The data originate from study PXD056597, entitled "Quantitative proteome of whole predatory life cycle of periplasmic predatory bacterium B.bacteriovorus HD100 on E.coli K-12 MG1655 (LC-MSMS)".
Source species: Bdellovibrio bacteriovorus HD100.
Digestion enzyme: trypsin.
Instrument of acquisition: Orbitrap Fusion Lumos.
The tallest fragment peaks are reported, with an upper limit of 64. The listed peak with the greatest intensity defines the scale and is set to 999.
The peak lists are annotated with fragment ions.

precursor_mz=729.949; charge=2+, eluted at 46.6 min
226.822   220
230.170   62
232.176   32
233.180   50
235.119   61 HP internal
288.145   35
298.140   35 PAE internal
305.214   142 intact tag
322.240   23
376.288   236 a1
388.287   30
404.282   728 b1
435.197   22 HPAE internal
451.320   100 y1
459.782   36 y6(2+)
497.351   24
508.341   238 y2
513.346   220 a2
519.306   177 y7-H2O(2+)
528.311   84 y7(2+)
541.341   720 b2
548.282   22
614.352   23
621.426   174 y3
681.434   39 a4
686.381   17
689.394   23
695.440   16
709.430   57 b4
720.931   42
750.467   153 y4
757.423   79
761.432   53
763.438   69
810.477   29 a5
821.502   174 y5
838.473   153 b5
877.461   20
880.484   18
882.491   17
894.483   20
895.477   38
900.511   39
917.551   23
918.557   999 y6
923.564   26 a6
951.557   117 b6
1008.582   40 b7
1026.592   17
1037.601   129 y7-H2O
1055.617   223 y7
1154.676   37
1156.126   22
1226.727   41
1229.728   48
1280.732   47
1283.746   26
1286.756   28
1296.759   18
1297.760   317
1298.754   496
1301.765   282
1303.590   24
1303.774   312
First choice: (tmtpro)-VHPAELGK(tmtpro)
Reliability: near certain, 99%
Modifications: a TMTpro tag on the N-terminus and a TMTpro tag on K8
Calculated monoisotopic mass: 1457.8851 Da
Explained intensity: 65%
Bond coverage: 7 of 7
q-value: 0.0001
Protein match: Acetyl-CoA acyltransferase (Bd1835, Q6MM13)
Position in protein: 27-34
Observed mass: 1457.883 Da